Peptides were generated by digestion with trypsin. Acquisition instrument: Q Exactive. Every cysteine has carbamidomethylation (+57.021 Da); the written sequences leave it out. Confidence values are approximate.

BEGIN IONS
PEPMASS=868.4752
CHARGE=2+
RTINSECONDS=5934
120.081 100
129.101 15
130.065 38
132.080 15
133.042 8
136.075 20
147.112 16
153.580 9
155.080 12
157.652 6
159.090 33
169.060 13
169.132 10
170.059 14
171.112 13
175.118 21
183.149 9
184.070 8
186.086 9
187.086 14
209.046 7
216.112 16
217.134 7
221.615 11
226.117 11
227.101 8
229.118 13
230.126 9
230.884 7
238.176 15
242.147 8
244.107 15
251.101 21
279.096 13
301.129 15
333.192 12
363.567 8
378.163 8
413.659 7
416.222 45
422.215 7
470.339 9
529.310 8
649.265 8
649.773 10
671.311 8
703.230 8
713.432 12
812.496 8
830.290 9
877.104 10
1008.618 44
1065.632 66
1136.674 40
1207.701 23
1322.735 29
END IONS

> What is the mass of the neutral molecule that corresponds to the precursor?
1734.936 Da. Working: subtract the proton mass 1.00728 from the m/z, then multiply by 2.

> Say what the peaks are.
175.118: y1 +R; 416.222: y4 +PGS; 529.310: y5 +L; 713.432: y7 +AL; 812.496: y8 +V; 1008.618: y10 +PV; 1065.632: y11 +G; 1136.674: y12 +A; 1207.701: y13 +A; 1322.735: y14 +D; 244.107: b2 +GW; 301.129: b3 +G; 671.311: b7; 216.112: a2; 155.080: int(GP); 171.112: int(GL); 226.117: int(AGP); 229.118: int(LD); 159.090: Imm-W

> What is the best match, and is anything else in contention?
GWGLDAAGPVVALLPGSR
Match confidence: very strong, 98%

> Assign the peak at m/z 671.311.
m/z 671.311 is labelled b7, which refers to the first 7 residues (GWGLDAA), charge 1+.